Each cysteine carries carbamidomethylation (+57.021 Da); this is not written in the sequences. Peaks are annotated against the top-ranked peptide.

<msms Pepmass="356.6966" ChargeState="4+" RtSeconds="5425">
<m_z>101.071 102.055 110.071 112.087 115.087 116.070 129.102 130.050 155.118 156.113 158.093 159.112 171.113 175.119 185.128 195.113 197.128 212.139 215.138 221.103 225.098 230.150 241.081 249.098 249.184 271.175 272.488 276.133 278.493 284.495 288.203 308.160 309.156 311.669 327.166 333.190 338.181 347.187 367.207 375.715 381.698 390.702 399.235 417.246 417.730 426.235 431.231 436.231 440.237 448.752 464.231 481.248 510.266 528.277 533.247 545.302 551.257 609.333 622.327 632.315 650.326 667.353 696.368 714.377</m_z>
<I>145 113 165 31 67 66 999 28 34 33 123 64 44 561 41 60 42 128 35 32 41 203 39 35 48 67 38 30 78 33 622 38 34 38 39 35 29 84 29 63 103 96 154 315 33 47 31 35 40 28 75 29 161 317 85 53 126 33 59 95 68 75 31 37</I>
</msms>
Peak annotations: 175.119 y1 +R, 288.203 y2 +L, 417.246 y3 +E, 545.302 y4 +Q, 230.150 b2 +TK, 347.187 b6(2+), 390.702 b7(2+) +S, 440.237 b8(2+) +V, 158.093 y1-17, 271.175 y2-17, 399.235 y3-18, 528.277 y4-17, 714.377 y6-17, 212.139 b2-18, 338.181 b6-18(2+), 381.698 b7-18(2+), 431.231 b8-18(2+), 225.098 int HS, 309.156 int PTQ-18, 327.166 int PTQ, 551.257 int PTQHS, 650.326 int PTQHSV, 101.071 Imm-Q, 102.055 Imm-E, 110.071 Imm-H, 112.087 Imm-R-17
Assignment: TKPTQHSVQELR - 98%
PTMs: none | Theoretical neutral mass: 1422.7579 Da | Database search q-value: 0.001 | Protein match: CTP synthase (pyrG, O25116) | Protein positions: 189-200 | Order not fixed by the main ion series: T1-K2, P3-H6

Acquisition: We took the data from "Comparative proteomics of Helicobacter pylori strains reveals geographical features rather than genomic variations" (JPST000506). Sample conditions: organism: Helicobacter pylori. Digestion of the proteins employed trypsin.